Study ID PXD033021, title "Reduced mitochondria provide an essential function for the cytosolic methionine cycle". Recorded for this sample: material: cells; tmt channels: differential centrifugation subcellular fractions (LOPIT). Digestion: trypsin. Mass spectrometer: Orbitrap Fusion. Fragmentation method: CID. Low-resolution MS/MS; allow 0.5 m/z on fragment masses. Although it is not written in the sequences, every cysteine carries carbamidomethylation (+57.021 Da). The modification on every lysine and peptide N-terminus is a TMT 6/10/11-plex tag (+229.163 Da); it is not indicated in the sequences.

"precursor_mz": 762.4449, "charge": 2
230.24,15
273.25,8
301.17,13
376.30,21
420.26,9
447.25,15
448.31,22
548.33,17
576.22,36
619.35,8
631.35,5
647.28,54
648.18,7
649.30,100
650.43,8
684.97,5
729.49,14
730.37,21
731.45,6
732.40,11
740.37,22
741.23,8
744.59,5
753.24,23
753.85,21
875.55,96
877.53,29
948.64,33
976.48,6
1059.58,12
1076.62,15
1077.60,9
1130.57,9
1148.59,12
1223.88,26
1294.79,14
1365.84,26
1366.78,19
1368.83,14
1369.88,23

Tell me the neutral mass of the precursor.
The expression (m/z − 1.00728) × 2 evaluates to 1522.875 Da.

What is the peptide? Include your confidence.
AFQAIDTTAK [secure]

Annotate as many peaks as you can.
273.25 [a1]; 301.17 [b1]; 376.30 [y1]; 420.26 [a2]; 447.25 [y2]; 448.31 [b2]; 548.33 [y3 or a3]; 576.22 [b3]; 619.35 [a4]; 631.35 [y4-18]; 647.28 [b4]; 648.18 [b4 isotope]; 649.30 [y4]; 650.43 [y4 isotope]; 732.40 [a5]; 753.24 [precursor-18(2+)]; 875.55 [b6]; 877.53 [y6]; 948.64 [y7]; 976.48 [b7]; 1059.58 [b8-18 or y8-17]; 1076.62 [y8]; 1130.57 [b9-18]; 1148.59 [b9]; 1223.88 [y9]

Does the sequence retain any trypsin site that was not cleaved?
No, none.

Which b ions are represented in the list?
b1, b2, b3, b4, b6, b7 and b9.

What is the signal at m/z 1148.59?
Assignment for m/z 1148.59: b9, i.e. the first 9 residues (AFQAIDTTA), charge 1+.

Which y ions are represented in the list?
y1, y2, y4, y6, y7, y8 and y9.